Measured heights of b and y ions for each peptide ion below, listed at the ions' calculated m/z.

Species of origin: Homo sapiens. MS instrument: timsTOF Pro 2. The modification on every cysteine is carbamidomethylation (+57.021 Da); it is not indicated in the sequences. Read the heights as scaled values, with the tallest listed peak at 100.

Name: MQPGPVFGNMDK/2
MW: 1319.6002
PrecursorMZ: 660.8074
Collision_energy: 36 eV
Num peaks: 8
260.106 76 b2
564.245 100 y5
711.313 42 y6
810.381 46 y7
907.434 31 y8
964.456 51 y9
1059.475 33 b10
1061.508 39 y10

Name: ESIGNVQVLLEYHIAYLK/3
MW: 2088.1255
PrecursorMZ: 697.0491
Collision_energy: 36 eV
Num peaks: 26
260.197 54 y2
423.260 25 y3
454.255 46 y7++
494.297 46 y4
501.230 16 b5
518.777 71 y8++
575.319 36 y9++
600.299 27 b6
607.381 22 y5
631.861 37 y10++
681.395 36 y11++
728.357 18 b7
744.440 31 y6
745.424 32 y12++
794.958 90 y13++
827.426 22 b8
851.980 23 y14++
880.491 57 y15++
907.504 100 y7
937.033 41 y16++
940.510 18 b9
1036.546 71 y8
1149.630 43 y9
1262.714 35 y10
1361.783 4 y11
1489.841 23 y12

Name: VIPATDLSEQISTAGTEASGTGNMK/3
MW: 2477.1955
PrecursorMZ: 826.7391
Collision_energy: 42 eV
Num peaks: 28
381.250 26 b4
392.196 15 y3
449.218 31 y4
498.227 13 y10++
550.265 21 y5
562.256 30 y12++
597.324 13 b6
607.287 53 y6
656.296 20 y14++
694.319 100 y7
710.408 33 b7
712.838 26 y15++
765.356 67 y8
776.867 35 y16++
797.440 6 b8
894.399 51 y9
926.483 16 b9
995.446 3 y10
1049.484 2 y21++
1052.468 24 y11
1054.542 14 b10
1123.505 52 y12
1133.529 24 y23++
1167.626 6 b11
1224.552 20 y13
1254.658 13 b12
1311.584 26 y14
1355.705 16 b13

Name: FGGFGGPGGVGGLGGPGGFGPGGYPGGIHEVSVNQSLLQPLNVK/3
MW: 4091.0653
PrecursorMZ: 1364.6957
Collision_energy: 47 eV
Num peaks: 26
205.097 6 b2
246.181 61 y2
360.224 78 y3
466.208 77 b5
523.230 51 b6
570.343 40 y10++
570.361 79 y5
698.420 50 y6
734.326 48 b9
811.504 59 y7
833.394 100 b10
890.416 39 b11
947.437 28 b12
1011.620 23 y9
1060.521 44 b13
1065.089 54 y20++
1117.542 58 b14
1146.621 41 y21++
1174.564 32 b15
1370.649 29 b32++
1439.822 64 y13
1516.783 43 y31++
1532.728 37 b19
1589.750 6 b20
1601.836 23 y33++
1630.347 62 y34++

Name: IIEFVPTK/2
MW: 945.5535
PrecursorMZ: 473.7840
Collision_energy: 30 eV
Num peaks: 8
227.175 19 b2
248.160 29 y2
345.213 100 y3
356.218 18 b3
444.282 27 y4
591.350 26 y5
720.393 94 y6
833.477 24 y7

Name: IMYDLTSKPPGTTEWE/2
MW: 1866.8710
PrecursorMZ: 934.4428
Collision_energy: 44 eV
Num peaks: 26
245.132 10 b2
334.140 24 y2
408.195 17 b3
463.182 17 y3
523.222 84 b4
564.230 35 y4
636.306 60 b5
665.278 17 y5
722.299 14 y6
737.354 31 b6
819.352 50 y7
824.386 37 b7
916.405 100 y8
952.481 60 b8
1044.500 42 y9
1049.534 31 b9
1131.532 63 y10
1146.586 13 b10
1203.608 15 b11
1232.579 70 y11
1304.656 7 b12
1345.663 19 y12
1405.703 5 b13
1460.690 10 y13
1534.746 16 b14
1623.754 4 y14

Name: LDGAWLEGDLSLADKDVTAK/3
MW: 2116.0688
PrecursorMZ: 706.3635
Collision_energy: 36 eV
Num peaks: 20
286.140 74 b3
357.177 55 b4
524.288 60 y10++
543.256 39 b5
580.830 70 y11++
666.854 34 y13++
731.375 46 y14++
776.415 36 y7
787.917 40 y15++
842.404 32 b8
847.452 76 y8
850.412 83 b16++
880.957 100 y16++
916.475 64 y17++
944.986 17 y18++
957.431 29 b9
960.536 36 y9
1002.500 26 y19++
1047.568 28 y10
1332.701 17 y13

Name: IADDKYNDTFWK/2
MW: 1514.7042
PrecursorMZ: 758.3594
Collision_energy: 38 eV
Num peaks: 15
333.192 77 y2
415.182 47 b4
480.261 63 y3
543.277 59 b5
581.308 100 y4
706.341 38 b6
810.378 50 y6
820.384 21 b7
935.411 94 b8
973.441 22 y7
1036.458 37 b9
1101.536 76 y8
1183.527 31 b10
1216.563 47 y9
1331.590 37 y10

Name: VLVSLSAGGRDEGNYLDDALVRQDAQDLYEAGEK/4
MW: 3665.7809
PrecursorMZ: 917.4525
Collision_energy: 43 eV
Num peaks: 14
213.160 90 b2
312.228 68 b3
399.260 87 b4
599.376 67 b6
670.413 68 b7
759.881 100 b15++
809.404 49 y7
811.394 93 y14++
903.455 87 y16++
924.431 55 y8
1018.482 88 y18++
1052.490 96 y9
1156.556 71 y20++
1241.648 74 b13

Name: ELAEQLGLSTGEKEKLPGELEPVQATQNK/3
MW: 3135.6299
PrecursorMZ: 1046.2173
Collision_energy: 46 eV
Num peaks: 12
490.262 41 y4
561.299 100 y5
571.272 49 b5
684.356 67 b6
741.378 38 b7
885.479 48 y8
941.494 46 b9
1005.523 40 b19++
1048.055 52 y19++
1126.586 52 b21++
1127.605 6 y10
1410.722 18 y13